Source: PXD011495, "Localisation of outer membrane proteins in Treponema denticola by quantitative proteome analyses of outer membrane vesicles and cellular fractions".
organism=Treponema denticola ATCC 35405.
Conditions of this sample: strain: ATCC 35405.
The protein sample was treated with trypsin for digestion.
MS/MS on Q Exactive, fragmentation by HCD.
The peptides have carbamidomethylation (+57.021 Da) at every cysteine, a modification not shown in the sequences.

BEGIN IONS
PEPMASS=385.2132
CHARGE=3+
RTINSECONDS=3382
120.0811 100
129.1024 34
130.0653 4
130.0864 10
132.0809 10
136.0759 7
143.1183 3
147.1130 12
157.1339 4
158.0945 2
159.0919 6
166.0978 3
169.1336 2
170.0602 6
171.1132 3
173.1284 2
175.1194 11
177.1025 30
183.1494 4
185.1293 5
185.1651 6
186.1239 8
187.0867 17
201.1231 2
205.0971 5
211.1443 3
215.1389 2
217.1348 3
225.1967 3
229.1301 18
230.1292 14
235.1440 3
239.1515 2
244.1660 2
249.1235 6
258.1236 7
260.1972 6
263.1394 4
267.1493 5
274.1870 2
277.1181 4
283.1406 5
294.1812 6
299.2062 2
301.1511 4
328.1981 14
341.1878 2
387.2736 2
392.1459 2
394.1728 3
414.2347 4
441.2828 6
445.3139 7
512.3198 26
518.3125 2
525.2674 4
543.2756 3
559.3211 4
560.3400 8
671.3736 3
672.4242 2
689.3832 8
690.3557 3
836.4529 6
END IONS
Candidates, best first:
1. IGFFEDGKLK [almost certain, 99%]
Modifications: none | Elemental formula: C55H84N12O15 | Share of listed intensity explained: 42% | Cleavages seen: 7 of 9 | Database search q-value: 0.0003 | Measured neutral mass: 1152.618 Da | Residues whose order the peaks leave open: I1-G2, G7-K8
Annotated peaks:
immonium F 120.08
y1-H2O 129.10
y1-NH3 130.09
a2 143.12
y1 147.11
b2 171.11
y2 260.20
int(GKL) 299.21
int(DGK) 301.15
int(FED) 392.15
int(DGKL) 414.23
y4 445.31
y5 560.34
y6-H2O 671.37
y6 689.38
y7 836.45